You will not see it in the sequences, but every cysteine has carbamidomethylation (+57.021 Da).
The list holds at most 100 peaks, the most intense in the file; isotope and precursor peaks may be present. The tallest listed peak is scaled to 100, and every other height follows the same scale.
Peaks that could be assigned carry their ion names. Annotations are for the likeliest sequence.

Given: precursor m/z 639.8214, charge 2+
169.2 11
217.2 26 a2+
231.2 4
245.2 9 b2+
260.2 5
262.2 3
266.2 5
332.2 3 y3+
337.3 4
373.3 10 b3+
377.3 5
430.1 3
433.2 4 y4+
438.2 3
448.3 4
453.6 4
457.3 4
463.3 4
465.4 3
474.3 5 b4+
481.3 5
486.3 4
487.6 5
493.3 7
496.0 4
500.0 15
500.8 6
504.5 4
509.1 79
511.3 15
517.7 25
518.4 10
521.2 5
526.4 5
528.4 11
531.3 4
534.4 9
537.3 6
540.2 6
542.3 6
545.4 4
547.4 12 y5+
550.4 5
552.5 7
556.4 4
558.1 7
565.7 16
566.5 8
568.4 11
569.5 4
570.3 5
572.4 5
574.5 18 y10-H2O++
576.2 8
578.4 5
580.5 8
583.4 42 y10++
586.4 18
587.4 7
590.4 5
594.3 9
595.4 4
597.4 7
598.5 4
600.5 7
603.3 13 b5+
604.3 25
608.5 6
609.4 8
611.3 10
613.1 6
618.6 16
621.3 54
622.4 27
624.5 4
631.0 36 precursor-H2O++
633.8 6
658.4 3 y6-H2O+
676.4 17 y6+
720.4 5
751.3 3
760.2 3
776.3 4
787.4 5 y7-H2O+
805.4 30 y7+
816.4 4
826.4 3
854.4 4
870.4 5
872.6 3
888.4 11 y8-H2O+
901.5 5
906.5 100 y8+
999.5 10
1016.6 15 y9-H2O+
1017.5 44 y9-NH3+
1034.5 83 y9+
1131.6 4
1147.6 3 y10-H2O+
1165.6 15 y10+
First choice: LMQTEENTGKK [secure]
Formula: C52H91N15O20S | Precursor mass error: -0.2 ppm | Bond coverage: 8 of 10 | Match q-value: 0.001

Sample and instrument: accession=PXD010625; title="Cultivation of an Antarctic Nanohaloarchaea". Recorded for this sample: run type: fraction series; organism: Candidatus Nanohaloarchaeum antarcticus with Halorubrum lacusprofundi (enrichment co-culture); material: cells (whole cell protein extract); extract: SDS-PAGE gel slice, in-gel trypsin digest; fraction: gel slice below 52 kDa. Peptides were produced with trypsin as the protease. Source instrument: Orbitrap Fusion Lumos. Expect fragment mass errors of up to 0.5 m/z.